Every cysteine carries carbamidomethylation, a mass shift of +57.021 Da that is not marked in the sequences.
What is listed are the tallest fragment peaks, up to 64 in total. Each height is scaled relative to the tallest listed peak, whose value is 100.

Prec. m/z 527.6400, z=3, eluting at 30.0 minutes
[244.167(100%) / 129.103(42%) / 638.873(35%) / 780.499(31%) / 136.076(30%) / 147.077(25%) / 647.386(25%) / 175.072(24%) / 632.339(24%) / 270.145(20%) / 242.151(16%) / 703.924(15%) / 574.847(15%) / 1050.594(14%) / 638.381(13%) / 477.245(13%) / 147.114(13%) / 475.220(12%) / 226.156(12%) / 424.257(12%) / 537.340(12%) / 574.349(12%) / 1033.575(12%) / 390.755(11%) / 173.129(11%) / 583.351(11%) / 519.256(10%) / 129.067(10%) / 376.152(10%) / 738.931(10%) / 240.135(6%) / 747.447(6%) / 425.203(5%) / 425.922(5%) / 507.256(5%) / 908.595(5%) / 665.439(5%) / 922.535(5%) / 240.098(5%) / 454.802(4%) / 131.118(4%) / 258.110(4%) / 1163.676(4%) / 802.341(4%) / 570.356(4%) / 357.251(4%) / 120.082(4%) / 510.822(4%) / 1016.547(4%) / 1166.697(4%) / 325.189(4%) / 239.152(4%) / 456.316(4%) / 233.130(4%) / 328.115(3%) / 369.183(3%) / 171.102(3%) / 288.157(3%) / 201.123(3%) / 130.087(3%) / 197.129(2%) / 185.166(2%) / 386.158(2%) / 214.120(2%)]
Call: SSLQEQKPLNVIPK
Assignment confidence: confident, 99%
Other candidates: none close
Mass error: +3.0 ppm
Bond coverage: 10 of 13
Observed mass: 1579.898 Da
Order not fixed by the main ion series: E5-Q6, P8-N10
Peak labels: y1 147.114 | y2 244.167 | y3 357.251 | y4 456.316 | y7 780.499 | y7++ 390.755 | y8 908.595 | y8++ 454.802 | y10++ 583.351 | y11++ 647.386 | y12++ 703.924 | y13++ 747.447 | b2 175.072 | b3 288.157 | y1-H2O 129.103 | y1-NH3 130.087 | y2-H2O 226.156 | y10-H2O++ 574.349 | y11-H2O++ 638.381 | y11-NH3++ 638.873 | y13-NH3++ 738.931 | b3-H2O 270.145 | a2 147.077 | internal-SL-CO 173.129 | internal-SL 201.123 | internal-NV 214.120 | internal-QE-H2O 240.098 | internal-LQ 242.151 | internal-QE 258.110 | internal-PLN 325.189 | internal-PLNV 424.257 | internal-PLNVI 537.340 | y10-H2O++ iso1 574.847

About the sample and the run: In terms of species, the sample is from Homo sapiens. For these spectra the fragmentation method was HCD.